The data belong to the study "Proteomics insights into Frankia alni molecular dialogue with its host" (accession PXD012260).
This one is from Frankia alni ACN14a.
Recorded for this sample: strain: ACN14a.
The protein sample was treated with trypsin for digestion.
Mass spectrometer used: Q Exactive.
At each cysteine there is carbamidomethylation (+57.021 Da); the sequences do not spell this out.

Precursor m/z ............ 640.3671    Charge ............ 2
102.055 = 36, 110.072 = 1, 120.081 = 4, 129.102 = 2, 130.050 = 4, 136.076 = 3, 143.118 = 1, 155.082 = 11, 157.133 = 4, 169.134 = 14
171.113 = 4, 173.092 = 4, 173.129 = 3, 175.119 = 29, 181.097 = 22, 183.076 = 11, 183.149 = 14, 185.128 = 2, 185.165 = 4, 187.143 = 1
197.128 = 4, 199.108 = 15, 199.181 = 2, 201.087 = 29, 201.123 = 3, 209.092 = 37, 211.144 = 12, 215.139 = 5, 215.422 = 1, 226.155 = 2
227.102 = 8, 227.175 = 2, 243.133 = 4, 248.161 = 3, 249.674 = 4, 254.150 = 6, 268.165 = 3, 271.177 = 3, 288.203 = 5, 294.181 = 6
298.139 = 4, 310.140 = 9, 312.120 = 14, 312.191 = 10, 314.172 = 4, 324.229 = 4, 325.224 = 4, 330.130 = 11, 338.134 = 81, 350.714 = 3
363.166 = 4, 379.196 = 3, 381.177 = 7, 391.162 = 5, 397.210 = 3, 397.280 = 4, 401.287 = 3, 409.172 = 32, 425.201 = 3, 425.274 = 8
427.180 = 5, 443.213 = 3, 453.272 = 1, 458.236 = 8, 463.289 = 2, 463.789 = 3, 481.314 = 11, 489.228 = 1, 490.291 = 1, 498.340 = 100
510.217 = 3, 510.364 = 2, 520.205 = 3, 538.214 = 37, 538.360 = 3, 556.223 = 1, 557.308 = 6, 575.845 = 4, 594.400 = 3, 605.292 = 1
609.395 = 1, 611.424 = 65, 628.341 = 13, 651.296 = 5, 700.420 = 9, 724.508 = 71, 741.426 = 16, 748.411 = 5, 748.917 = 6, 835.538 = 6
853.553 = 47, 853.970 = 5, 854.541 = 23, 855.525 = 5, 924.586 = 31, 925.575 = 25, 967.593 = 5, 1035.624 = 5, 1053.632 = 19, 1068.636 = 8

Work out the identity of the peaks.
| m/z | ion |
|---|---|
| 175.12 | y1 |
| 288.20 | y2 |
| 401.29 | y3 |
| 498.34 | y4 |
| 611.42 | y5 |
| 724.51 | y6 |
| 853.55 | y7 |
| 924.59 | y8 |
| 1053.63 | y9 |
| 575.85 | y10++ |
| 227.10 | b2 |
| 427.18 | b4 |
| 556.22 | b5 |
| 271.18 | y2-NH3 |
| 481.31 | y4-NH3 |
| 594.40 | y5-NH3 |
| 835.54 | y7-H2O |
| 1035.62 | y9-H2O |
| 209.09 | b2-H2O |
| 338.13 | b3-H2O |
| 409.17 | b4-H2O |
| 538.21 | b5-H2O |
| 651.30 | b6-H2O |
| 102.06 | a1 |
| 199.11 | a2 |
| 173.09 | int(EA-CO) |
| 183.08 | int(EA-H2O) |
| 199.18 | int(IL-CO) |
| 201.09 | int(EA) |
| 215.14 | int(EI-CO) |
| 227.18 | int(IL) |
| 243.13 | int(EI) |
| 298.14 | int(PEA) |
| 312.12 | int(EAE-H2O) |
| 314.17 | int(AEI) |
| 324.23 | int(ILP) |
| 330.13 | int(EAE) |
| 443.21 | int(EAEI) |
| 453.27 | int(EILP) |

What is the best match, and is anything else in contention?
EPEAEILPLLR (near certain, 99%)
Likely interfering peptide: LPTLLLAVGPER [z=2] - b2 211.14, b3 312.19, b4 425.27, y4 458.24, b5 538.36, y5 557.31, y6 628.34, y7 741.43, y9 967.59, y10 1068.64